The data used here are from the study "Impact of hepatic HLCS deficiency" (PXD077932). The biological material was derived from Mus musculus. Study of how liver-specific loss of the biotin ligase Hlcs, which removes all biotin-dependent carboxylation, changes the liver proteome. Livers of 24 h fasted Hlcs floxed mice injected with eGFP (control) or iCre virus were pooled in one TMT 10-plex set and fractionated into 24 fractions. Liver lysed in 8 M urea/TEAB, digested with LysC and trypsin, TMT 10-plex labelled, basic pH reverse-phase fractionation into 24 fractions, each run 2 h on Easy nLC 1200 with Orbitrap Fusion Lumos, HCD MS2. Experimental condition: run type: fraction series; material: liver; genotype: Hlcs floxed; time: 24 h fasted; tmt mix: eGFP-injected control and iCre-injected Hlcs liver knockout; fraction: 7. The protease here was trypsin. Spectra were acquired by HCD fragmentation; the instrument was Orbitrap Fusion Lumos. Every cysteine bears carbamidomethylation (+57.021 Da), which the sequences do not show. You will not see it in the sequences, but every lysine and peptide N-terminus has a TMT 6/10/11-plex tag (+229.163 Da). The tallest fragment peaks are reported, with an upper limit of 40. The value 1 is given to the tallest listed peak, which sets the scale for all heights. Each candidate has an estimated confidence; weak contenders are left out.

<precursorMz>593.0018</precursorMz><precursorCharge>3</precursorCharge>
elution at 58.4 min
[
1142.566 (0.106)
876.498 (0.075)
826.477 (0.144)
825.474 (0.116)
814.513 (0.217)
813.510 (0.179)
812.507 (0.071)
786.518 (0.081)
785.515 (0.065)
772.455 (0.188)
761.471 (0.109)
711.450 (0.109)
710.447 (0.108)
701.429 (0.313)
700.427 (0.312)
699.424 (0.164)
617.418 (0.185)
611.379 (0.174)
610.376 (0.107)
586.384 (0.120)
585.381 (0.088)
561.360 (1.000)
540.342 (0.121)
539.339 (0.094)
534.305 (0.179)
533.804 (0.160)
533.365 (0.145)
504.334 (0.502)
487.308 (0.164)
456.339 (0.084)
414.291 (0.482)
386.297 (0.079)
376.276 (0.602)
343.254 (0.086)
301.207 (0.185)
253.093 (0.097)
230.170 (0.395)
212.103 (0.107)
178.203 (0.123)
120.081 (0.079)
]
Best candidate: ALFPNEDGSLQK
Reliability: 99%
Mods: only the fixed ones | Molecular formula: C74[13C]8H131N17[15N]2O24 | Monoisotopic mass: 1775.9823 Da | Precursor error: +0.7 ppm | Intensity explained: 57% | Bonds covered: 9 of 11 | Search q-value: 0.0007 | Protein's organism: Mus musculus | Specificity: one end was not made by the enzyme
Peak assignments:
[
1142.566 (0.106) <b9-H2O>
876.498 (0.075) <y6>
826.477 (0.144) <unassigned>
825.474 (0.116) <unassigned>
814.513 (0.217) <unassigned>
813.510 (0.179) <unassigned>
812.507 (0.071) <unassigned>
786.518 (0.081) <unassigned>
785.515 (0.065) <unassigned>
772.455 (0.188) <b5>
761.471 (0.109) <y5>
711.450 (0.109) <unassigned>
710.447 (0.108) <unassigned>
701.429 (0.313) <unassigned>
700.427 (0.312) <unassigned>
699.424 (0.164) <unassigned>
617.418 (0.185) <y3>
611.379 (0.174) <unassigned>
610.376 (0.107) <unassigned>
586.384 (0.120) <unassigned>
585.381 (0.088) <unassigned>
561.360 (1.000) <b3>
540.342 (0.121) <unassigned>
539.339 (0.094) <unassigned>
534.305 (0.179) <unassigned>
533.804 (0.160) <unassigned>
533.365 (0.145) <a3>
504.334 (0.502) <y2>
487.308 (0.164) <y2-NH3>
456.339 (0.084) <unassigned>
414.291 (0.482) <b2>
386.297 (0.079) <a2>
376.276 (0.602) <y1>
343.254 (0.086) <unassigned>
301.207 (0.185) <b1>
253.093 (0.097) <unassigned>
230.170 (0.395) <cleaved tag>
212.103 (0.107) <internal-PN>
178.203 (0.123) <unassigned>
120.081 (0.079) <F immonium>
]